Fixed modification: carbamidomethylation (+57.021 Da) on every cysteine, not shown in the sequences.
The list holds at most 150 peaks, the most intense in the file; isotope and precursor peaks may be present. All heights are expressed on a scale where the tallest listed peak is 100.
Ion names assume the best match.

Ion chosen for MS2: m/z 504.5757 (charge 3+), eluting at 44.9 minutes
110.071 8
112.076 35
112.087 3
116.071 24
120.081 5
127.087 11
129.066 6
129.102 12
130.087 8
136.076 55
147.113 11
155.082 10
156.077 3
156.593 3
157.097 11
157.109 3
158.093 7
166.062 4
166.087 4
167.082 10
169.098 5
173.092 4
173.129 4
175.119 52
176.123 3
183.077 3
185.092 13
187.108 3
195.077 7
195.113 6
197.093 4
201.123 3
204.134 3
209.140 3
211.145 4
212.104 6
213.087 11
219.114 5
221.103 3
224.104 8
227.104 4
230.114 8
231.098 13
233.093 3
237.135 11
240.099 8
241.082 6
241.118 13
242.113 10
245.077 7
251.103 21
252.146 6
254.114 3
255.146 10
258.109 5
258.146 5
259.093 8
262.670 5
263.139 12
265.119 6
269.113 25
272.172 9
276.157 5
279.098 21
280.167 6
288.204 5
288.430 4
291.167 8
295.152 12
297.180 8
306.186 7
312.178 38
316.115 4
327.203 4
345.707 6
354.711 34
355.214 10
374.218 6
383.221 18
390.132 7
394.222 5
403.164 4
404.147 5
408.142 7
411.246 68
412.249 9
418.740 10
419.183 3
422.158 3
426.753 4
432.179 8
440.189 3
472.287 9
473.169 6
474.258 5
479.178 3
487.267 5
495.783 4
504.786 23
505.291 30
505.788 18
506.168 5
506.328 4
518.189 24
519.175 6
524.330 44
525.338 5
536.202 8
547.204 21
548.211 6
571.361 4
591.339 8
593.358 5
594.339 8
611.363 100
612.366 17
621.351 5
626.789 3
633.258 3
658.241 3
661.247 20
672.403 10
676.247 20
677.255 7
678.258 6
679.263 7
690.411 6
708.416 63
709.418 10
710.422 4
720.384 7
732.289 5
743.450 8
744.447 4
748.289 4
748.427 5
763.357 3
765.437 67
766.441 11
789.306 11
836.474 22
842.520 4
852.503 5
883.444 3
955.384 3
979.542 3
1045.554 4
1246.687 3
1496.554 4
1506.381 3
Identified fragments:
175.119	y1
312.178	y2
156.593	y2^2
411.246	y3
524.330	y4
262.670	y4^2
611.363	y5
306.186	y5^2
708.416	y6
354.711	y6^2
765.437	y7
383.221	y7^2
836.474	y8
418.740	y8^2
269.113	b2
432.179	b3
547.204	b4
676.247	b5
157.109	y1-18
158.093	y1-17
295.152	y2-17
394.222	y3-17
593.358	y5-18
594.339	y5-17
297.180	y5-18^2
690.411	y6-18
345.707	y6-18^2
374.218	y7-18^2
474.258	y9-18^2
251.103	b2-18
658.241	b5-18
112.076	a1
241.118	a2
127.087	internal GP-28
129.066	internal AG
155.082	internal GP
157.097	internal PS-28
167.082	internal PS-18
173.129	internal SI-28
185.092	internal PS
201.123	internal SI
209.140	internal VH-28
224.104	internal GPS-18
237.135	internal VH
240.099	internal EAG-18
242.113	internal GPS
245.077	internal DE
258.109	internal EAG
279.098	internal YD
316.115	internal DEA
390.132	internal EYD-18
408.142	internal EYD
479.178	internal YDEA
110.071	imm(H)
112.087	imm(R-17)
136.076	imm(Y)
176.123	y1 iso1
355.214	y6^2 iso1
412.249	y3 iso1
525.338	y4 iso1
548.211	b4 iso1
612.366	y5 iso1
677.255	b5 iso1
678.258	b5 iso2
709.418	y6 iso1
710.422	y6 iso2
766.441	y7 iso1
Call: (ac)-PEYDEAGPSIVHR
Certainty: high
Runners-up: nothing close
Calculated mass: 1510.7052 Da
Precursor error: +0.0 ppm
Share of listed intensity explained: 66%
Protein: Actin, gamma-enteric smooth muscle (ACTG2, P63267)
Protein positions: 361-373
Protein's organism: Homo sapiens
Observed mass: 1510.705 Da
Residues whose order the peaks leave open: P1-E2

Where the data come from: Sample source (organism): Homo sapiens. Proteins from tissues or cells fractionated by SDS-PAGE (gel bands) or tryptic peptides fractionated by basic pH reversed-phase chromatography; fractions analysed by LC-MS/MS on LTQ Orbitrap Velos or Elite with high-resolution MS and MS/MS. Sample conditions: clinical group: histologically normal; time: adult; material: urinary bladder; extract: SDS-PAGE gel protein fractionation; method: gel fractionation, LTQ Orbitrap Elite; fraction: 24. The peptides result from digestion with trypsin. Fragmented by HCD.